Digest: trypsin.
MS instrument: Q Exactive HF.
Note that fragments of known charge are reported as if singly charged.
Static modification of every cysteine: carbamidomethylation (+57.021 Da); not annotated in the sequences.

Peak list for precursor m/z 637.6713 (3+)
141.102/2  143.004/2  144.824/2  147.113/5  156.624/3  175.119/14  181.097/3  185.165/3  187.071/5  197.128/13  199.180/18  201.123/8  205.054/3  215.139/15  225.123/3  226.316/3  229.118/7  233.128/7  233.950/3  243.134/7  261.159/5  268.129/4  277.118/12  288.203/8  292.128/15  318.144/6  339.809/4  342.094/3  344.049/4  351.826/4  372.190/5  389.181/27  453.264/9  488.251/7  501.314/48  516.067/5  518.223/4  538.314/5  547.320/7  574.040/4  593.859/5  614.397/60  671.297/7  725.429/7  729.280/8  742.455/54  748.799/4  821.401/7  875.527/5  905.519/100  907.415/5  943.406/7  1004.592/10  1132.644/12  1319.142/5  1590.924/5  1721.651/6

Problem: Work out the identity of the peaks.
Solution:
y1 +R 175.119
y2 +L 288.203
y4 +NV 501.314
y5 +I 614.397
y6 +Q 742.455
y7 +Y 905.519
y7^2+ 453.264
y8 +V 1004.592
y9^2+ +A 538.314
y10 +G 1132.644
b2 +EL 243.134
b8 907.415
y6-NH3 725.429
b2-H2O 225.123
b3-H2O 372.190
a2 215.139
LF internal 261.159
FE internal 277.118
YQ internal 292.128
PYG internal 318.144
PYGA internal 389.181
PYGAV internal 488.251

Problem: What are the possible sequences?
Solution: ELFEPYGAVYQINVLR [secure, 99%]

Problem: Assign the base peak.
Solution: The ion y7 gives the peak at m/z 905.519; it corresponds to the last 7 residues (YQINVLR), charge 1+.